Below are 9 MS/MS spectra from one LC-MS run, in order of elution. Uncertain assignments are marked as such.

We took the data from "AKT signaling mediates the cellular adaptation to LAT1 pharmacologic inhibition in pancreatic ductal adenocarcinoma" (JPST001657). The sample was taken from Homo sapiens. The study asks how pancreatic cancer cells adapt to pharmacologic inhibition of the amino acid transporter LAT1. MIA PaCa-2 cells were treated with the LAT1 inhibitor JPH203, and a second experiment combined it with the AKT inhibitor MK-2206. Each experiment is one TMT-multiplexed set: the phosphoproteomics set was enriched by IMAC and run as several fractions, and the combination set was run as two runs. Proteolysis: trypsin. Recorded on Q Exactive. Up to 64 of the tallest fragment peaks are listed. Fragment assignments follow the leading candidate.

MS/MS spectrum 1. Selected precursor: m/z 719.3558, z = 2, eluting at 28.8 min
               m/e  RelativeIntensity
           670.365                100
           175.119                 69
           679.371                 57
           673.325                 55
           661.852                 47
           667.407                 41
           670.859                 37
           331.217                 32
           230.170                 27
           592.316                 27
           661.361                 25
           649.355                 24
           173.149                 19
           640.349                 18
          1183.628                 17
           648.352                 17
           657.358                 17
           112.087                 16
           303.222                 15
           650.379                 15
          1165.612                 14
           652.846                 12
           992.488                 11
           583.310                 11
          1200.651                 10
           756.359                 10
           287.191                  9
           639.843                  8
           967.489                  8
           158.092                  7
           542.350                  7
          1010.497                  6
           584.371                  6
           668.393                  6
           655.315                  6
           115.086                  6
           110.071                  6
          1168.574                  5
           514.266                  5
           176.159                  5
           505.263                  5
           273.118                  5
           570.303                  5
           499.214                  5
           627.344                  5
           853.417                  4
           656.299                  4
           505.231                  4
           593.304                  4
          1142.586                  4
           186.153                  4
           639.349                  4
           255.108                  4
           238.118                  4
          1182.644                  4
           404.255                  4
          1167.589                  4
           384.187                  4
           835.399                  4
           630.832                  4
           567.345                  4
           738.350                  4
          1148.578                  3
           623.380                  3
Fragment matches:
mz,ion
175.119,y1 +R
505.231,y4 +SQD
673.325,y6 +PA
331.217,b1 +[TMT6plex]-T
584.371,b3 +PR
158.092,y1-NH3
273.118,y2-NH3
655.315,y6-H2O
656.299,y6-NH3
756.359,y7-H3PO4
505.263,y9-H3PO4++
567.345,b3-NH3
667.407,b4-H3PO4
1165.612,b9-H3PO4
583.310,b9-H3PO4++
303.222,a1
670.365,precursor-H3PO4++
384.187,int(PASQ)
499.214,int(PASQD)
112.087,imm. R-NH3
230.170,whole tag
Possible identities:
  [TMT6plex]-TPRT[Phospho]PASQDR, probability 0.99
Share of listed intensity explained: 47%
Protein match: Cell division cycle 5-like protein (CDC5L, Q99459)
Position in protein: 352-361
Observed mass: 1436.697 Da

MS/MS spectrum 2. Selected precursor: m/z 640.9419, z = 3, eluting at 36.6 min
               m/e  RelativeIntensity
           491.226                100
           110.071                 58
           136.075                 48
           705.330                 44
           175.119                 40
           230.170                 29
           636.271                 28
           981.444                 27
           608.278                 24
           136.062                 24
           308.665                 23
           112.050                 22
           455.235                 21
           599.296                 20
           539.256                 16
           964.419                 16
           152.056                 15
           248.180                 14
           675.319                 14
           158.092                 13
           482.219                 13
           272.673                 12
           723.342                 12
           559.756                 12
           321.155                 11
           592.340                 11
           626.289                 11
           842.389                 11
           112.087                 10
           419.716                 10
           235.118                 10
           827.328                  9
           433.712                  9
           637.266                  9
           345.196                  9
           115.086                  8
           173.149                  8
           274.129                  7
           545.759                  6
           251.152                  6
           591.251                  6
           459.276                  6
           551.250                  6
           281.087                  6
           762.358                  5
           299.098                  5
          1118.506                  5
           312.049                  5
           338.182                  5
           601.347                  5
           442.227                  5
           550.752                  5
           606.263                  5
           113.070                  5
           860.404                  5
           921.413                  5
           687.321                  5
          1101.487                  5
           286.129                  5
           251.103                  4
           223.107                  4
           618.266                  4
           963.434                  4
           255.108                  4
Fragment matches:
mz,ion
175.119,y1 +R
338.182,y2 +Y
539.256,y5 +GGS
345.196,b1 +[TMT6plex]-D
251.152,b2++ +R
308.665,b3++ +D
433.712,b5++ +YS
981.444,b6 +D
491.226,b6++
1118.506,b7 +H
559.756,b7++
608.278,b8++ +P
158.092,y1-NH3
321.155,y2-NH3
705.330,y7-H3PO4
842.389,y8-H3PO4
599.296,b3-NH3
762.358,b4-NH3
963.434,b6-H2O
964.419,b6-NH3
482.219,b6-H2O++
1101.487,b7-NH3
550.752,b7-H2O++
223.107,int(YS-CO)
235.118,int(HP)
251.103,int(YS)
110.071,imm. H
112.087,imm. R-NH3
136.075,imm. Y
230.170,whole tag
551.250,b7-H2O++ M+1
Possible identities:
  [TMT6plex]-DRDYSDHPS[Phospho]GGSYR, probability 0.98
Share of listed intensity explained: 65%
Observed mass: 1919.804 Da

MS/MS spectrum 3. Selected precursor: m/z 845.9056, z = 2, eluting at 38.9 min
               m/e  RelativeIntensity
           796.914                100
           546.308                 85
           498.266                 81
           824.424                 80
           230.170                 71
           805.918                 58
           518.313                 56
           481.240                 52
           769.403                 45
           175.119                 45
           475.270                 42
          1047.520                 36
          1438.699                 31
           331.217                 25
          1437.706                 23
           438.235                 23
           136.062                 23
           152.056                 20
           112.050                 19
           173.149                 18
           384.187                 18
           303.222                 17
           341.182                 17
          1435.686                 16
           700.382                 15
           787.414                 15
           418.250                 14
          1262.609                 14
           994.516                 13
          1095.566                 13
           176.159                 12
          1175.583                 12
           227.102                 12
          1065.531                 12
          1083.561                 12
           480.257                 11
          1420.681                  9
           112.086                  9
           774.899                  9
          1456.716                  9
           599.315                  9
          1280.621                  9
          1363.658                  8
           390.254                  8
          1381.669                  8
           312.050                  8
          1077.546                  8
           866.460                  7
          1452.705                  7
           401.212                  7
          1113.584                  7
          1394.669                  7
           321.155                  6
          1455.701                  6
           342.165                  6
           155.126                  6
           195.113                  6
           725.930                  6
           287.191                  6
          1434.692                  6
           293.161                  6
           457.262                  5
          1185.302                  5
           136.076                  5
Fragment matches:
mz,ion
175.119,y1 +R
401.212,y3 +PE
498.266,y4 +P
599.315,y5 +T
824.424,y7 +PQ
331.217,b1 +[TMT6plex]-T
418.250,b2 +S
475.270,b3 +G
546.308,b4 +A
700.382,b6 +PG
384.187,y3-NH3
480.257,y4-H2O
481.240,y4-NH3
1047.520,y10-H3PO4
1175.583,y12-H3PO4
1262.609,y13-H3PO4
457.262,b3-H2O
769.403,b7-H3PO4
866.460,b8-H3PO4
994.516,b9-H3PO4
1095.566,b10-H3PO4
303.222,a1
390.254,a2
518.313,a4
796.914,precursor-H3PO4++
195.113,int(PP)
227.102,int(PE)
112.086,imm. R-NH3
230.170,whole tag
Possible identities:
  [TMT6plex]-TSGAPGS[Phospho]PQTPPER, probability 0.99
Share of listed intensity explained: 67%
Protein match: Protein HEXIM2 (HEXIM2, Q96MH2)
Position in protein: 23-36
Observed mass: 1689.797 Da

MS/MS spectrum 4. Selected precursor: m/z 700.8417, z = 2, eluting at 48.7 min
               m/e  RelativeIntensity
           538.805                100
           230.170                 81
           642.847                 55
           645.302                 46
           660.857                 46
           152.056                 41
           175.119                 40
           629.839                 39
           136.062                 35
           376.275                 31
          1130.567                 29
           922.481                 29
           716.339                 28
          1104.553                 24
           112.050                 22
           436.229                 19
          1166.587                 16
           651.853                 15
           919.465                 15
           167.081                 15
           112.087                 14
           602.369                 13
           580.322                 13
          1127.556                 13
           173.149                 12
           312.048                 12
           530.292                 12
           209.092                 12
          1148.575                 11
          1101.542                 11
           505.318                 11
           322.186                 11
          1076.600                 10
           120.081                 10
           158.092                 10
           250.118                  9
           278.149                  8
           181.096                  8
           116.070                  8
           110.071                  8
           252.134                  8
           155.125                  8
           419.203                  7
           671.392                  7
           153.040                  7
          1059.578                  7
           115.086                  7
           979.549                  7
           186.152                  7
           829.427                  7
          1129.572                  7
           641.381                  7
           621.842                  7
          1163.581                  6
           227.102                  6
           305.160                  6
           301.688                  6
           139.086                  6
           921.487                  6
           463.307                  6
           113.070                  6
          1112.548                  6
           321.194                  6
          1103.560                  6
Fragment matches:
mz,ion
175.119,y1 +R
322.186,y2 +F
436.229,y3 +N
979.549,y6 +GK[TMT6plex]E
1076.600,y7 +P
538.805,y7++
158.092,y1-NH3
305.160,y2-NH3
419.203,y3-NH3
1059.578,y7-NH3
530.292,y7-NH3++
580.322,y8-H3PO4++
227.102,b2-H3PO4
116.070,a1
651.853,precursor-H3PO4++
641.381,int(PGK[TMT6plex]E)
112.087,imm. R-NH3
120.081,imm. F
230.170,whole tag
Possible identities:
  [Acetyl]-TT[Phospho]PGK[TMT6plex]ENFR, probability 0.98
Share of listed intensity explained: 35%
Protein match: Importin subunit alpha-5 (KPNA1, P52294)
Position in protein: 2-10
Observed mass: 1399.669 Da

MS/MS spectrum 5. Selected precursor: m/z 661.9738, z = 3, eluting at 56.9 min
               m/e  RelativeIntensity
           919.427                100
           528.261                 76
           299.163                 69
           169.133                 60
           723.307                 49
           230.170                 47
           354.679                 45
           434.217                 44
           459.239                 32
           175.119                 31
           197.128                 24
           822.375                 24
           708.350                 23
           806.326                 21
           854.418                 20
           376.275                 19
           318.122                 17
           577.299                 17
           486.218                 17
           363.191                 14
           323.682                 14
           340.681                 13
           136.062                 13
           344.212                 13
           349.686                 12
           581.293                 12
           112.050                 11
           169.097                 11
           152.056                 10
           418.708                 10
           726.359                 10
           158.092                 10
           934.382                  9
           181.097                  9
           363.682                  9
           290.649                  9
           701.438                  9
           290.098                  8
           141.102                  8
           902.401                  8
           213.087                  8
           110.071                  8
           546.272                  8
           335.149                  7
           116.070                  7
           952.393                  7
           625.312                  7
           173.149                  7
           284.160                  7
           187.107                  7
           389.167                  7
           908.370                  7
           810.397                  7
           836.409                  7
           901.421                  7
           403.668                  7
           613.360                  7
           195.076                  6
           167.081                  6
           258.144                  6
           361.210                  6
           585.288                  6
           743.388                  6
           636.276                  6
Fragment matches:
mz,ion
175.119,y1 +R
335.149,y2 +C[Carbamidomethyl]
434.217,y3 +V
636.276,y5 +SD
723.307,y6 +S
822.375,y7 +V
919.427,y8 +P
344.212,b1 +[TMT6plex]-N
459.239,b2 +D
952.393,b6
158.092,y1-NH3
318.122,y2-NH3
901.421,y8-H2O
902.401,y8-NH3
528.261,b3-H3PO4
625.312,b4-H3PO4
726.359,b5-H3PO4
806.326,b5-H2O
854.418,b6-H3PO4
934.382,b6-H2O
169.097,int(VS-H2O)
169.133,int(PV-CO)
187.107,int(VS)
197.128,int(PV)
284.160,int(PVS)
290.098,int(SSD)
389.167,int(VSSD)
486.218,int(PVSSD)
585.288,int(PVSSDV)
230.170,whole tag
Possible identities:
  [TMT6plex]-NDS[Phospho]PTQIPVSSDVC[Carbamidomethyl]R, probability 0.95
Share of listed intensity explained: 62%
Protein match: TBC1 domain family member 15 (TBC1D15, Q8TC07)
Position in protein: 673-687
Observed mass: 1982.900 Da

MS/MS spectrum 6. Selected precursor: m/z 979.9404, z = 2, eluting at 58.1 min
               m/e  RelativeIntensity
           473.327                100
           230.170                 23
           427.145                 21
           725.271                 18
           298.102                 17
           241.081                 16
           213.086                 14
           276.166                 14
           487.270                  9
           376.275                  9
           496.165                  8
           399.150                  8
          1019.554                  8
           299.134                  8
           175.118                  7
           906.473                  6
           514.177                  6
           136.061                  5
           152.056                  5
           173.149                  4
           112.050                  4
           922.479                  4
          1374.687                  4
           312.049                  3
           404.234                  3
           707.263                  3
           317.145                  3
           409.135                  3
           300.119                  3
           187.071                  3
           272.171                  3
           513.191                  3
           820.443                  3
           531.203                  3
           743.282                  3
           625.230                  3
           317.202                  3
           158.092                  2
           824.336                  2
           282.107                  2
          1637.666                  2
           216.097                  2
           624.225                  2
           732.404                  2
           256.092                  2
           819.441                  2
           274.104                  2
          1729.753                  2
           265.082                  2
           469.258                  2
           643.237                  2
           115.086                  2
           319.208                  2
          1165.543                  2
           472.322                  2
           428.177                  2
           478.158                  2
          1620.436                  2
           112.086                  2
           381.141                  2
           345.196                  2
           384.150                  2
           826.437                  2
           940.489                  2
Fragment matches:
mz,ion
376.275,y1 +K[TMT6plex]
473.327,y2 +P
732.404,y5 +GSD
819.441,y6 +S
906.473,y7 +S
1019.554,y8 +L
241.081,b2-H3PO4
298.102,b3-H3PO4
427.145,b4-H3PO4
514.177,b5-H3PO4
743.282,b7-H3PO4
187.071,int(EG)
213.086,int(DP)
216.097,int(SQ)
256.092,int(GES-H2O)
274.104,int(GES)
282.107,int(SDP-H2O)
299.134,int(SQT-H2O)
300.119,int(SDP)
317.145,int(SQT)
230.170,whole tag
Possible identities:
  [Acetyl]-S[Phospho]EGESQTVLSSGSDPK[TMT6plex], probability 0.99
Share of listed intensity explained: 61%
Protein match: Nuclear receptor-binding protein (NRBP1, Q9UHY1)
Position in protein: 2-17
Observed mass: 1957.866 Da

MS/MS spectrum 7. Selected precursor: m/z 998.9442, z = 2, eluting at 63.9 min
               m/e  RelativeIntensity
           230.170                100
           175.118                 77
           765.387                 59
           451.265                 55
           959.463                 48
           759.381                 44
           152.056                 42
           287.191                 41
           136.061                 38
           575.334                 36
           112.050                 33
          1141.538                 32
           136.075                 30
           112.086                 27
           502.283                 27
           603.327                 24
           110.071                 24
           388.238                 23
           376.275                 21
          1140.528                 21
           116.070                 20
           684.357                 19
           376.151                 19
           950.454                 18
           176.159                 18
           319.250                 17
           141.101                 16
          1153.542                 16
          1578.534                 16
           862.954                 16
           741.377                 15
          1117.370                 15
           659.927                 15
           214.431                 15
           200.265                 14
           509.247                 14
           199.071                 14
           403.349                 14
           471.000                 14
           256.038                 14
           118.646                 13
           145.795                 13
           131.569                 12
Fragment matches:
mz,ion
175.118,y1 +R
451.265,y3 +YL
765.387,y7
1140.528,y10 +PYD
287.191,b1 +[TMT6plex]-G
388.238,b2 +T
502.283,b3 +N
603.327,b4 +T
759.381,b6-H3PO4
575.334,a4
376.151,int(PYD)
112.086,imm. R-NH3
136.075,imm. Y
230.170,whole tag
Possible identities:
  [TMT6plex]-GTNTSS[Phospho]PYDAGADYLR, probability 0.70
  [TMT6plex]-GTNTS[Phospho]SPYDAGADYLR, probability 0.30
Same sequence; the site is what is uncertain.
Protein match: Zinc finger protein 280C (ZNF280C, Q8ND82)
Position in protein: 222-237
Observed mass: 1995.874 Da

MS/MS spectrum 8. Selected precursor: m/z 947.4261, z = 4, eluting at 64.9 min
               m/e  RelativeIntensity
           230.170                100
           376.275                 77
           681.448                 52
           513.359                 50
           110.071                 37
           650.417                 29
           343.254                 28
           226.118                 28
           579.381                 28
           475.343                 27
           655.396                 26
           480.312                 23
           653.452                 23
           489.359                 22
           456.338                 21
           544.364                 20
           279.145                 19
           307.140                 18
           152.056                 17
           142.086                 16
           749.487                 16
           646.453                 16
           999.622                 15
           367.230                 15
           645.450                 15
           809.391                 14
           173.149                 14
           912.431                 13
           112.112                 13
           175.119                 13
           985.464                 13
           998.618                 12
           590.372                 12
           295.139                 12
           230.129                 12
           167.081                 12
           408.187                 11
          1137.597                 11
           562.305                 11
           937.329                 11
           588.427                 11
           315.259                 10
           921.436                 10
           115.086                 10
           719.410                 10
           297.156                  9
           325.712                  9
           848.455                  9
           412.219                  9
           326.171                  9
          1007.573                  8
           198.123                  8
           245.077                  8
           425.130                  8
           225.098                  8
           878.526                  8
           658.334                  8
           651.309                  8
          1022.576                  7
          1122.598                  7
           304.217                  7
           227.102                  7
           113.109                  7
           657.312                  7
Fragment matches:
mz,ion
343.254,b1 +[TMT6plex]-L
456.338,b2 +L
513.359,b3 +G
681.448,b5 +PA
1022.576,b8 +PED
1137.597,b9 +D
809.391,b14++
921.436,b16++ +HS
985.464,b17++ +Q
657.312,b17+++
326.171,y3-NH3
412.219,y4-H3PO4
912.431,b16-H2O++
315.259,a1
653.452,a5
226.118,int(GPA)
297.156,int(PQA)
110.071,imm. H
230.170,whole tag
Possible identities:
  [TMT6plex]-LLGPAPEDDGGHNDHSQPQASQDQDSHTLS[Phospho]PQV, probability 0.75
  [TMT6plex]-LLGPAPEDDGGHNDHSQPQASQDQDS[Phospho]HTLSPQV, probability 0.05
Same sequence; the site is what is uncertain.
Protein match: Zinc finger protein 592 (ZNF592, Q92610)
Position in protein: 1235-1267
Observed mass: 3785.675 Da

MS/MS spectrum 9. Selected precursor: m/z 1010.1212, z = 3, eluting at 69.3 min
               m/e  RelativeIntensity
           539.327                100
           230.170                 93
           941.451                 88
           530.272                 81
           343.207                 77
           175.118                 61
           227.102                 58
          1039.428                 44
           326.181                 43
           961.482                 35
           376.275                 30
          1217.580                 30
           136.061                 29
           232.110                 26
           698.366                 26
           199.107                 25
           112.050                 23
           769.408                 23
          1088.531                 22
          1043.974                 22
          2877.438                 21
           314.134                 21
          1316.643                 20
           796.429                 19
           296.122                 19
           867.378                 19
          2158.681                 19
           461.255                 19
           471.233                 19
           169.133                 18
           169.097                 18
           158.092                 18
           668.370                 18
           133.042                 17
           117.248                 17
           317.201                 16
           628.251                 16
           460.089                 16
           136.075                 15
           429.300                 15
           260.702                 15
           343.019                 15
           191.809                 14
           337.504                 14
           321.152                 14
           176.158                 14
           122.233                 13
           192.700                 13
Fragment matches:
mz,ion
175.118,y1 +R
343.207,y3 +PA
539.327,y5 +PV
668.370,y6 +E
796.429,y7 +Q
1088.531,y9 +YE
1217.580,y10 +E
1316.643,y11 +V
317.201,b1 +[TMT6plex]-S
461.255,b3 +SG
628.251,b4 +S[Phospho]
867.378,b7 +PAA
1039.428,b9 +GD
158.092,y1-NH3
326.181,y3-NH3
1043.974,y18-H2O++
530.272,b4-H3PO4
698.366,b6-H3PO4
769.408,b7-H3PO4
941.451,b9-H3PO4
169.097,int(PA)
199.107,int(PE-CO)
227.102,int(PE)
296.122,int(PES-H2O)
314.134,int(PES)
133.042,imm. C(cam)
136.075,imm. Y
230.170,whole tag
Possible identities:
  [TMT6plex]-SSGS[Phospho]PAAGDPESSLC[Carbamidomethyl]VEYEQEPVPAR, probability 0.98
Share of listed intensity explained: 73%
Protein match: Regulator of telomere elongation helicase 1 (RTEL1, Q9NZ71)
Position in protein: 803-828
Observed mass: 3027.342 Da